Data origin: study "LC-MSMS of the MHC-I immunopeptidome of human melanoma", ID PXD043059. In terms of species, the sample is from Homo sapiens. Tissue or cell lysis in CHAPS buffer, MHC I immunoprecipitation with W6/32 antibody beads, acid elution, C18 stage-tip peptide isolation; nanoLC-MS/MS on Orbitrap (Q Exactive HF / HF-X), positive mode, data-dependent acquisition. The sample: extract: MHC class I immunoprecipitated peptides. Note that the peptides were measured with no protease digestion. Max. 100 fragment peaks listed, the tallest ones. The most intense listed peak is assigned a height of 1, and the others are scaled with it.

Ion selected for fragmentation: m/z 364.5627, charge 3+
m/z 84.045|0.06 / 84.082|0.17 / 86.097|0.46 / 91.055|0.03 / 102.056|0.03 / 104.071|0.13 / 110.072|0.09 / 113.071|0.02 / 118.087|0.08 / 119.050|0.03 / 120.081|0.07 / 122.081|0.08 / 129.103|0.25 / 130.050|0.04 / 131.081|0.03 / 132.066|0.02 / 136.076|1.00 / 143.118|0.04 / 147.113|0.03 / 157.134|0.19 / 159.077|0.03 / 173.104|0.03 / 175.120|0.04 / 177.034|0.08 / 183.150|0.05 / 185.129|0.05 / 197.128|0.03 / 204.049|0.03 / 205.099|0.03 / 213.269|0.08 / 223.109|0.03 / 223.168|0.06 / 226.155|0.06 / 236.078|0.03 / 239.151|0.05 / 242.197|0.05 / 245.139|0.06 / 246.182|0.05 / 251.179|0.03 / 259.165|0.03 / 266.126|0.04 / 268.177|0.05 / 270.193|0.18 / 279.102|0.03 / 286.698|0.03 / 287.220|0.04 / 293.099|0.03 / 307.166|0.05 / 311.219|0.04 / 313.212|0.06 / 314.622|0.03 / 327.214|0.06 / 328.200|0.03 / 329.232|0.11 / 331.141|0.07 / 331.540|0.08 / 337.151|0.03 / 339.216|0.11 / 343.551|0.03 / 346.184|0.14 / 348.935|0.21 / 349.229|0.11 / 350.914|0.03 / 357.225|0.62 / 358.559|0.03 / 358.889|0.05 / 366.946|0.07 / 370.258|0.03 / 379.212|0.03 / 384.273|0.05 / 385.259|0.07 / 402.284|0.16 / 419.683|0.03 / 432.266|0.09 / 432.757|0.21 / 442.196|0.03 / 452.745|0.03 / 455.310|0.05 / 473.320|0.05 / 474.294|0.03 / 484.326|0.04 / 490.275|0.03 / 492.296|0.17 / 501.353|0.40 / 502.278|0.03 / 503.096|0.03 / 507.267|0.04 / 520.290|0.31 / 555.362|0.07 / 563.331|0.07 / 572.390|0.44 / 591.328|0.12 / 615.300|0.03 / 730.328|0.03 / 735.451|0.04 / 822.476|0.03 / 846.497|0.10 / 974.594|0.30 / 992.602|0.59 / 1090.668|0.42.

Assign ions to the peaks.
y1 +V at 118.087, y2 +K at 246.182, y3 +R at 402.284, y4 +V at 501.353, y4(2+) at 251.179, y5 +A at 572.390, y5(2+) at 286.698, y6 +Y at 735.451, b2 +RL at 270.193, b3 +S at 357.225, b4 +Y at 520.290, b5 +A at 591.328, b7 +VR at 846.497, b8 +K at 974.594, y3-H2O at 384.273, y3-NH3 at 385.259, y4-NH3 at 484.326, y5-NH3 at 555.362, b3-H2O at 339.216, b4-H2O at 502.278, a2 at 242.197, a3 at 329.232, a4 at 492.296, a5 at 563.331, prec-H2O(3+) at 358.559, prec-NH3(3+) at 358.889, int. AVR at 327.214, int. AVRK at 455.310, int. YAVR at 490.275, imm. K-NH3 at 84.082, imm. L/I at 86.097, imm. Y at 136.076

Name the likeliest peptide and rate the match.
RLSYAVRKV (very strong)